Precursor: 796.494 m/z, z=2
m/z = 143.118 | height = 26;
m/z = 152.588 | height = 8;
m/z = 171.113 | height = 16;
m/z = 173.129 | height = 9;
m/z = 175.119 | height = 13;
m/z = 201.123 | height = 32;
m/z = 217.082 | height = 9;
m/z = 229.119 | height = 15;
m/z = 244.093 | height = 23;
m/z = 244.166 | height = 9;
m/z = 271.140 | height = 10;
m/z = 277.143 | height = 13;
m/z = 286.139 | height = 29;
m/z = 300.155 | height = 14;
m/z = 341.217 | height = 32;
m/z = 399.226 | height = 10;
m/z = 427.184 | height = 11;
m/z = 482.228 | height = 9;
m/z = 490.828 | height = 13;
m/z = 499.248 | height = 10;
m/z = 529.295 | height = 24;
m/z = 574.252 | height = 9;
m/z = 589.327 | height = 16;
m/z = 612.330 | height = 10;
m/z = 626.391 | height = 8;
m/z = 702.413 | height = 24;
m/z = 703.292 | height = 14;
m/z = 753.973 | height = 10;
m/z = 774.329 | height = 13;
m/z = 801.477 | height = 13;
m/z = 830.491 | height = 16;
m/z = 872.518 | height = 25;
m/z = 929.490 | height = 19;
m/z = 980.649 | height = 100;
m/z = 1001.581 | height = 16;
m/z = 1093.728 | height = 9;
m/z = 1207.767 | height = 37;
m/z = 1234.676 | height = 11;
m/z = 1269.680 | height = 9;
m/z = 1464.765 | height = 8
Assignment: DIGVNLPILLNAIVK
Confidence in the match: very likely, 90%
Molecular formula: C74H130N18O20; Theoretical neutral mass: 1590.9709 Da; Explained intensity: 44%; Stretches of unproven order: D1-I2, P7-K15
Marked peaks:
* 980.649 = y_9+
* 1207.767 = y_11+
* 201.123 = a_2+
* 341.217 = int LLN
* 286.139 = b_3+
* 229.119 = b_2+
* 490.828 = y_9++
* 271.140 = int GVN
* 612.330 = b_6+
* 499.248 = b_5+
* 1093.728 = y_10+
* 482.228 = b_5-NH3+

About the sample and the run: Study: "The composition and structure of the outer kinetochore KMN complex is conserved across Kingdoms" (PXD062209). The biological source of the sample is Arabidopsis thaliana. Sample conditions: material: cell suspension culture; extract: GSrhino affinity purification, on-bead digest. The protein sample was treated with trypsin for digestion. The mass spectrometer was Q Exactive.